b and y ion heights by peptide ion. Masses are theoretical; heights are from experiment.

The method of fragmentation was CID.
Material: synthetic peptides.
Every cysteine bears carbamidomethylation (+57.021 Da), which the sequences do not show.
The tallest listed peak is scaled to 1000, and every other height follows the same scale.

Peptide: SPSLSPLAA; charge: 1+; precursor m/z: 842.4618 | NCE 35
371.229,560 "y4"
385.208,60 "b4"
458.261,250 "y5"
472.240,430 "b5"
569.293,90 "b6"
571.345,40 "y6"
658.377,30 "y7"
682.377,350 "b7"
753.414,1000 "b8"
755.430,30 "y8"

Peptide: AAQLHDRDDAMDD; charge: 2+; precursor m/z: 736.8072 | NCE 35
249.072,30 "y2"
271.140,40 "b3"
380.112,40 "y3"
384.224,30 "b4"
451.149,10 "y4"
454.223,20 "b8 2+"
476.669,30 "y8 2+"
511.736,100 "b9 2+"
521.283,50 "b5"
545.199,30 "y9 2+"
547.255,490 "b10 2+"
566.176,40 "y5"
601.741,30 "y10 2+"
612.775,370 "b11 2+"
636.310,70 "b6"
665.770,30 "y11 2+"
670.288,1000 "b12 2+"
681.203,10 "y6"
701.289,40 "y12 2+"
792.411,30 "b7"
837.304,100 "y7"
907.438,100 "b8"
952.331,140 "y8"
1022.465,110 "b9"
1089.390,160 "y9"
1093.502,100 "b10"
1202.474,60 "y10"
1224.543,30 "b11"

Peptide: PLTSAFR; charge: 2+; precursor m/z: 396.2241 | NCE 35
175.119,20 "y1"
211.144,260 "b2"
312.192,70 "b3"
322.187,30 "y2"
480.257,150 "y4"
581.304,1000 "y5"
694.388,110 "y6"

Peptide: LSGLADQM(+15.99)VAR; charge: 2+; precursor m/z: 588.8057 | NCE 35
175.119,40 "y1"
201.123,40 "b2"
246.156,110 "y2"
258.145,120 "b3"
310.663,40 "y5 2+"
345.224,80 "y3"
371.229,130 "b4"
403.695,70 "y7 2+"
442.266,150 "b5"
460.237,50 "y8 2+"
488.748,410 "y9 2+"
492.260,120 "y4"
532.264,260 "y10 2+"
557.293,300 "b6"
620.318,210 "y5"
685.352,30 "b7"
735.345,670 "y6"
806.383,1000 "y7"
832.387,40 "b8"
919.467,50 "y8"
931.455,80 "b9"
976.488,170 "y9"
1002.492,110 "b10"
1063.520,30 "y10"

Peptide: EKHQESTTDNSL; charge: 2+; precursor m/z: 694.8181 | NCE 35
219.134,20 "y2"
258.145,90 "b2"
333.177,200 "y3"
395.204,80 "b3"
420.696,40 "b7 2+"
448.204,140 "y4"
471.220,20 "b8 2+"
523.262,290 "b4"
528.733,400 "b9 2+"
549.251,370 "y5"
566.249,20 "y10 2+"
585.755,540 "b10 2+"
629.271,730 "b11 2+"
630.297,830 "y11 2+"
650.299,450 "y6"
652.305,890 "b5"
737.331,480 "y7"
739.337,300 "b6"
840.385,310 "b7"
866.374,310 "y8"
941.432,410 "b8"
994.432,120 "y9"
1056.459,1000 "b9"
1131.491,670 "y10"
1170.502,130 "b10"
1257.534,60 "b11"

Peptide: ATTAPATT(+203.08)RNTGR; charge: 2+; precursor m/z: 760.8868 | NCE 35
274.140,50 "b3"
333.188,80 "y3"
345.177,160 "b4"
442.230,20 "b5"
447.231,300 "y4"
504.757,80 "y7 2+"
537.775,30 "b9 2+"
540.276,20 "y8 2+"
588.802,1000 "y9 2+"
603.332,70 "y5"
614.314,70 "b7"
624.321,650 "y10 2+"
645.320,40 "b11 2+"
673.831,30 "b12 2+"
674.844,760 "y11 2+"
725.368,310 "y12 2+"
1008.507,50 "y7"
1074.543,150 "b9"
1079.544,70 "y8"
1176.597,550 "y9"
1188.585,60 "b10"
1247.634,60 "y10"
1289.633,20 "b11"
1346.655,300 "b12"
1348.682,20 "y11"
1449.729,10 "y12"